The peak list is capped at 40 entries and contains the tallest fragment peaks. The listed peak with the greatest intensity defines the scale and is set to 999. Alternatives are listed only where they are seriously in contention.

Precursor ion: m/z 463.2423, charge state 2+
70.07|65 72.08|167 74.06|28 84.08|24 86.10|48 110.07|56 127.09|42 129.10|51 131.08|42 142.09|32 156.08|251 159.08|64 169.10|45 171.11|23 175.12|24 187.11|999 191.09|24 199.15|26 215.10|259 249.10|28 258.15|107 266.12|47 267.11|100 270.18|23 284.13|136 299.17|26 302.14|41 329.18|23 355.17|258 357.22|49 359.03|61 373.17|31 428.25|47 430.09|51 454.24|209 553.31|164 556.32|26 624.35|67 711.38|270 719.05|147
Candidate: DVSAVVAQH
Probability: 99%
Close rivals: none in contention
Precursor mass error: +3.8 ppm | Matched intensity: 82% | Residues the ladder does not order: D1-V2, A7-Q8
What each peak is:
immonium V	72.08
immonium H	110.07
int SA-CO	131.08
y1	156.08
int SA	159.08
int AV	171.11
a2	187.11
int VV	199.15
b2	215.10
int VSA	258.15
y2-H2O	266.12
y2-NH3	267.11
int AVV	270.18
b3-H2O	284.13
int VAQ	299.17
b3	302.14
y3	355.17
int VSAV	357.22
b4	373.17
y4	454.24
y5	553.31
y6	624.35
y7	711.38

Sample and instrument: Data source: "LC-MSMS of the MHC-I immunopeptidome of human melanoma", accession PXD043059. The sample was obtained from Homo sapiens. Conditions of this sample: extract: MHC class I immunoprecipitated peptides. Keep in mind that nobody digested this sample with a protease before measuring it. Which instrument? orbitrap.